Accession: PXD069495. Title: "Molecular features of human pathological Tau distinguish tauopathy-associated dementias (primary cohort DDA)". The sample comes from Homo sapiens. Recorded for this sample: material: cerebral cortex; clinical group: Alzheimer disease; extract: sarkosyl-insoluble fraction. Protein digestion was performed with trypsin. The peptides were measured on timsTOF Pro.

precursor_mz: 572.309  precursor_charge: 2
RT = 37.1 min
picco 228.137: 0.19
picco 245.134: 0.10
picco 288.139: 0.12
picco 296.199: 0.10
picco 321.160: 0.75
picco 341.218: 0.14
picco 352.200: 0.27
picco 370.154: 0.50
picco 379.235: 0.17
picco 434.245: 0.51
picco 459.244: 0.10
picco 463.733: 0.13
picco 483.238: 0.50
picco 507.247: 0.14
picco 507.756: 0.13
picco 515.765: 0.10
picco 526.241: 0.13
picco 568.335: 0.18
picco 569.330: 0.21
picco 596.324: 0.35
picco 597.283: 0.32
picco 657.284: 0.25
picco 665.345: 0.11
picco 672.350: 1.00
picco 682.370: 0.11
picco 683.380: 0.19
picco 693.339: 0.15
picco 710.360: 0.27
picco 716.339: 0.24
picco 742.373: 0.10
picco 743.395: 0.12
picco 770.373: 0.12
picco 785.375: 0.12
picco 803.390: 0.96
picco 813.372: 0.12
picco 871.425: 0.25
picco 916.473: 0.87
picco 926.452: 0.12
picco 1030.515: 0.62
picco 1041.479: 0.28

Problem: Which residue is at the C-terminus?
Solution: Lysine (K)

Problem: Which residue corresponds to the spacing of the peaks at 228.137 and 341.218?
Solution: The peaks are 113.081 apart, matching leucine or isoleucine (L/I) with residue mass 113.084.

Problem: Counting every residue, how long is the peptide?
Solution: A total of 9 residues.

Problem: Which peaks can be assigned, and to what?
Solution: y(2) +C(+71.04)K 321.160; y(3) +I 434.245; y(5) +TH 672.350; y(6) +M 803.390; y(7) +L 916.473; y(8) +N 1030.515; y(8)^2 515.765; b(2) +IN 228.137; b(3) +L 341.218; b(6) +MTH 710.360; y(6)-H2O 785.375; y(8)-NH3^2 507.247; b(6)-NH3 693.339; a(6) 682.370; internal-LM 245.134; internal-IC(+71.04) 288.139; internal-THI 352.200; internal-MTH 370.154; internal-LMTH 483.238; internal-THIC(+71.04) 526.241

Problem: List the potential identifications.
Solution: {"INLMTHIC(+71.04)K": "99%"}

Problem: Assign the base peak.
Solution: The peak at m/z 672.350 is the ion y(5), which here means the last 5 residues (THICK), charge 1+.